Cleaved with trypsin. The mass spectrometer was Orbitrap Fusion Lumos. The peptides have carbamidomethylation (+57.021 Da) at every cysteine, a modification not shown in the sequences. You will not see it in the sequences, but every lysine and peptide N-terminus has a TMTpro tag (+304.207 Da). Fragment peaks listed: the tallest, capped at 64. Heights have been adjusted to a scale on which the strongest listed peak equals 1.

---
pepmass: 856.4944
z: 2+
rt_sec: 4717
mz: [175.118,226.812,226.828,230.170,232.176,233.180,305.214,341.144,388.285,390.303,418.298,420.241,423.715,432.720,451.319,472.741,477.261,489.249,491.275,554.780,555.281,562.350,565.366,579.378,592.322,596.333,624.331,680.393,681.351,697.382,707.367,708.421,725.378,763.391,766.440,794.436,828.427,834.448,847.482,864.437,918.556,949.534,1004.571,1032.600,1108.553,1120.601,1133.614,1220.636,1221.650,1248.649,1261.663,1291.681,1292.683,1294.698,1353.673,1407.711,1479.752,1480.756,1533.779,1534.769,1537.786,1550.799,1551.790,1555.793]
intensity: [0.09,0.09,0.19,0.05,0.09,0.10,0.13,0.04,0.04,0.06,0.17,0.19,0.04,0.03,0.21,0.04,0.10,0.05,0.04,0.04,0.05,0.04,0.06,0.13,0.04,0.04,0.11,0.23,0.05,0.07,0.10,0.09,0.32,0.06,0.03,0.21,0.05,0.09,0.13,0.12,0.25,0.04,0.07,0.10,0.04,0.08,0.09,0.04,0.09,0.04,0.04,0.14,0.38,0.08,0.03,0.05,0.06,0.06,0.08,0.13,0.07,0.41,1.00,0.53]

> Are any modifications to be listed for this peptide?
No reportable modification.

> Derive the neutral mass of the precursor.
Using (m/z − 1.00728) × 2, the mass is 1710.974 Da.

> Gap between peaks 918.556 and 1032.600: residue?
The gap equals 114.044 and corresponds to asparagine (N), which has a residue mass of 114.043.

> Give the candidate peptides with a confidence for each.
LFDNPLEQK
Confidence: almost certain

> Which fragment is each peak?
y1 = 451.319, y2 = 579.378, y3 = 708.421, y5 = 918.556, y6 = 1032.600, y8 = 1294.698, b1 = 418.298, b2 = 565.366, b3 = 680.393, b4 = 794.436, b6 = 1004.571, b7 = 1133.614, b8 = 1261.663, y2-NH3 = 562.350, a1 = 390.303, a4 = 766.440, intact tag = 305.214
Likely also present: DATGNTPFMLIAR, charge 2, m/z 855.96; its peaks: y1 = 175.118, b2 = 491.275, b3 = 592.322, b5 = 763.391, y7 = 847.482, b6 = 864.437, b8 = 1108.553, y11 = 1220.636, y12 = 1291.681